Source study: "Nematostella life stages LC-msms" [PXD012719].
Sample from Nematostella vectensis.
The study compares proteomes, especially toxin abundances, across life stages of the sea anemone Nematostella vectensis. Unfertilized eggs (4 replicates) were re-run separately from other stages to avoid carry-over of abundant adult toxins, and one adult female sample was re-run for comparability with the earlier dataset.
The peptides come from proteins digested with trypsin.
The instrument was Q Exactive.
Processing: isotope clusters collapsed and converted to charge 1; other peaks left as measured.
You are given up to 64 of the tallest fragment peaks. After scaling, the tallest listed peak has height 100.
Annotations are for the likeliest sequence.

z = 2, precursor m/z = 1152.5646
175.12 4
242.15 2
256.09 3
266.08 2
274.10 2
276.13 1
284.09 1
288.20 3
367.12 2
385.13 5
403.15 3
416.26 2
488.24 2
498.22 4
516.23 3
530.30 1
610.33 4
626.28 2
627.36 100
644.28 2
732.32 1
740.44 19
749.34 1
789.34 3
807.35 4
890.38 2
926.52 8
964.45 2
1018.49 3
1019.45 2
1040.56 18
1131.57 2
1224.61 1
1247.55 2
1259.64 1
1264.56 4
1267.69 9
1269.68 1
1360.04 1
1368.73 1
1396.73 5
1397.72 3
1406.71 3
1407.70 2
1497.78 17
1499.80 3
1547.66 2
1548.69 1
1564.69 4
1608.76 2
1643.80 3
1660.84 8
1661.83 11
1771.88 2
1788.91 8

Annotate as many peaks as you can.
175.12 is y(1) +R | 288.20 is y(2) +L | 416.26 is y(3) +Q | 530.30 is y(4) +N | 627.36 is y(5) +P | 740.44 is y(6) +I | 926.52 is y(7) +W | 1040.56 is y(8) +N | 1267.69 is y(10) +NI | 1396.73 is y(11) +E | 1497.78 is y(12) +T | 1660.84 is y(13) +Y | 1788.91 is y(14) +Q | 274.10 is b(3) +DGT | 403.15 is b(4) +E | 516.23 is b(5) +L | 644.28 is b(6) +Q | 807.35 is b(7) +Y | 1264.56 is b(11) | 1564.69 is b(13) +NW | 610.33 is y(5)-NH3 | 1771.88 is y(14)-NH3 | 256.09 is b(3)-H2O | 385.13 is b(4)-H2O | 498.22 is b(5)-H2O | 626.28 is b(6)-H2O | 789.34 is b(7)-H2O | 890.38 is b(8)-H2O | 1247.55 is b(11)-NH3 | 1547.66 is b(13)-NH3 | 488.24 is a(5) | 242.15 is LQ internal

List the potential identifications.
{"DGTELQYTENINWIPNQLR": "99%"}

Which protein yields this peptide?
Neuroglian (NEMVEDRAFT_v1g240518, A7RT95), residues 635 to 653.

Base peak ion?
The peak at m/z 627.36 is y(5): the last 5 residues (PNQLR), charge 1+.

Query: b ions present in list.
b3, b4, b5, b6, b7, b11 and b13.